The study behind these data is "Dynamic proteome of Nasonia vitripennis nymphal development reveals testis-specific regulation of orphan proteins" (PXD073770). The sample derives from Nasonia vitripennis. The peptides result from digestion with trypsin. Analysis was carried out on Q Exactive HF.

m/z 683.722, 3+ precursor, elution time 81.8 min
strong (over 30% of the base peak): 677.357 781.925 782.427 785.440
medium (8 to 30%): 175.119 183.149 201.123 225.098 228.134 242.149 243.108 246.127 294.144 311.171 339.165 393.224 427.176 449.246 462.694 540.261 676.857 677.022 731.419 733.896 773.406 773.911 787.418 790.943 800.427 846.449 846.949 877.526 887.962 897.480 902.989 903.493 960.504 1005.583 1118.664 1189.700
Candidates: {"AGILNYDIALQGIQYLKR": "90%"}
Mods: none; Source protein: Aminopeptidase N (A0A7M7QIJ2); Residues: 611-628; Order taken from the database: A1-I3, L4-N5, Y6-I8, G12-K17
Ions assigned: 175.119 (y1), 242.149 (b3), 782.427 (y13-NH3²⁺), 790.943 (y13²⁺), 877.526 (y7), 1005.583 (y8), 1118.664 (y9), 1189.700 (y10)